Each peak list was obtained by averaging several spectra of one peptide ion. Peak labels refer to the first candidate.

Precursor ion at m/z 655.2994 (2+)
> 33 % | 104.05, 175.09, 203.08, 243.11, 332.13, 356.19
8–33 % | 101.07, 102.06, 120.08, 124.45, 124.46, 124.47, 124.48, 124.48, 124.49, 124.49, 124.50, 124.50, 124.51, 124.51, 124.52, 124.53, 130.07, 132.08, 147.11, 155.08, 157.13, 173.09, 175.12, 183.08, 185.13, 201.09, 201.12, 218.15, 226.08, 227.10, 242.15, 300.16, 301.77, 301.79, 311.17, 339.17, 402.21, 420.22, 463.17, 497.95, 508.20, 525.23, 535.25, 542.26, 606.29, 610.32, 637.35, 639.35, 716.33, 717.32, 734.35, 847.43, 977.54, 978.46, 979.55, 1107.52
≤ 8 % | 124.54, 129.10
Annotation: 147.11 -> y1, 218.15 -> y2, 420.22 -> y3, 535.25 -> y4, 606.29 -> y5, 734.35 -> y6, 847.43 -> y7, 978.46 -> y8, 1107.52 -> y9, 203.08 -> b2, 332.13 -> b3, 463.17 -> b4, 129.10 -> y1-H2O, 201.12 -> y2-NH3, 402.21 -> y3-H2O, 716.33 -> y6-H2O, 717.32 -> y6-NH3, 175.09 -> a2, 101.07 -> Imm-Q, 102.06 -> Imm-E, 104.05 -> Imm-M
Best hit: MAEMIQADW(+15.99)AK
Certainty: 99%
Other contenders: none
Modified residues: oxidation on W9
Molecular formula: C56H88N14O18S2
Matched intensity: 36%
Source protein: Dipeptide-binding protein (dppA, P23847)
Location: 392-402
Species: Escherichia coli

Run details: The biological source of the sample is Escherichia coli. The fragmentation method was HCD.